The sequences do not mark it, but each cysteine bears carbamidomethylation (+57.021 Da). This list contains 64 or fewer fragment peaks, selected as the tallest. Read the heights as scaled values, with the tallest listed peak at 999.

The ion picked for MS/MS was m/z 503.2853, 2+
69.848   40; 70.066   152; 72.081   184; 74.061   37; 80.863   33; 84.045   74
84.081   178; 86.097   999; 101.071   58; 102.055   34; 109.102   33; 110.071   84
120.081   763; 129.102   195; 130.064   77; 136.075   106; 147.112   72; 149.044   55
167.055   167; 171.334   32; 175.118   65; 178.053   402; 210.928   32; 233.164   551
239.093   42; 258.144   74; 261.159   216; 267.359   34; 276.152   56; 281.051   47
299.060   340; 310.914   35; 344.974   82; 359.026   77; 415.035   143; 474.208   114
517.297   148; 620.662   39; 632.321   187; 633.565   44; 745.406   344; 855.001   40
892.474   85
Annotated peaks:
- 84.045: immonium E-18
- 84.081: immonium K-17
- 86.097: immonium L/I
- 101.071: immonium Q
- 102.055: immonium E
- 120.081: immonium F
- 129.102: y1-18
- 147.112: y1
- 233.164: a2
- 258.144: y2-18
- 261.159: b2
- 276.152: y2
- 517.297: y4
- 632.321: y5
- 745.406: y6
- 892.474: y7
Candidates, best first:
1) LFIDLQEK	99%
Explained intensity: 61%; Bonds covered: 6 of 7; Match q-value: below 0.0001; Protein: Pseudouridine synthase (BATR1942_02200, A0ABM5LU86); Residues: 64-71; Organism: Bacillus atrophaeus; Precursor neutral mass: 1004.556 Da

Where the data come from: Source organism: Bacillus atrophaeus ATCC 9372. Recorded for this sample: strain: ATCC 9372; material: spores; extract: SDS-PAGE single band, trypsin digest. The peptides come from proteins digested with trypsin. Measurements were performed with Q Exactive HF as the instrument.